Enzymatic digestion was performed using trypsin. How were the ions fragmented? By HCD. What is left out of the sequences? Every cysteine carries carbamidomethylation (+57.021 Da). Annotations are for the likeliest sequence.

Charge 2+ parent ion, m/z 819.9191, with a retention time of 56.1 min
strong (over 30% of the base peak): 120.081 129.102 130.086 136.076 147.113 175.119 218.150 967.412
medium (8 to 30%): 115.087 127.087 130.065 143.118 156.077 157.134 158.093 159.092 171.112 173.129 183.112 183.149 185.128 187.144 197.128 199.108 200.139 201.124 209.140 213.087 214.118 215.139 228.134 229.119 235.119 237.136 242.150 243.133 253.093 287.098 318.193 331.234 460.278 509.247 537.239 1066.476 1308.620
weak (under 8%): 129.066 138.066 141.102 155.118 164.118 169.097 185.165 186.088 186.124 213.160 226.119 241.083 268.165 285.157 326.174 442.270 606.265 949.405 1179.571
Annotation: 147.113 y1; 218.150 y2; 331.234 y3; 460.278 y4; 253.093 b2; 537.239 b5; 967.412 b9; 1066.476 b10; 1179.571 b11; 1308.620 b12; 129.102 y1-18; 130.086 y1-17; 200.139 y2-18; 201.124 y2-17; 442.270 y4-18; 606.265 b6-18; 949.405 b9-18; 509.247 a5; 285.157 internal GNI; 287.098 internal N(+0.98)GN
Proposed peptide: HN(+0.98)GNISLDDVIEIAK
Reliability: 0.99
Monoisotopic mass: 1637.8261 Da
Precursor mass error: -1.5 ppm
Order taken from the database: H1-N2, G3-I5, S6-D9